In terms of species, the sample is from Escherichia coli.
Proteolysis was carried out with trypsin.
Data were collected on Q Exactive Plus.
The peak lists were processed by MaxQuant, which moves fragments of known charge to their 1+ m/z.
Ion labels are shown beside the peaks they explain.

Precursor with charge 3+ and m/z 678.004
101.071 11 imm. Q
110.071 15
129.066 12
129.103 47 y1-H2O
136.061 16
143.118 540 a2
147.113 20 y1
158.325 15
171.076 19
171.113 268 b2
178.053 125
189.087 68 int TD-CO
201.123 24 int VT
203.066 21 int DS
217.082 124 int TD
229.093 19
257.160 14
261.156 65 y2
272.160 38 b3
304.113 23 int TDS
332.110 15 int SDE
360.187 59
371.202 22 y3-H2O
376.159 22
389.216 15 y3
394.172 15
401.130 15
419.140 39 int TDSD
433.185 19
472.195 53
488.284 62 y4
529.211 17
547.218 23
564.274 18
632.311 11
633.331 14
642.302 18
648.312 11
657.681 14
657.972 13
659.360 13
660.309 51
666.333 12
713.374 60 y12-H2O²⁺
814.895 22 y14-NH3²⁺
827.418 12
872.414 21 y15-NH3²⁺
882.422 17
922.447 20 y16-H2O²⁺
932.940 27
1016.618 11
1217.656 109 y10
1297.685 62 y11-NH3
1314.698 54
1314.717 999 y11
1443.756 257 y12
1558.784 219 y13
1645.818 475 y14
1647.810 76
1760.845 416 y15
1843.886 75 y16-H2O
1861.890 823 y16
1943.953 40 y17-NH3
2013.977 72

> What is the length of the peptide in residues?
18 residues.

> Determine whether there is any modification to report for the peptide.
Nope.

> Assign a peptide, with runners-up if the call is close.
AVTDSDEPPVVRYDVQNK - 0.99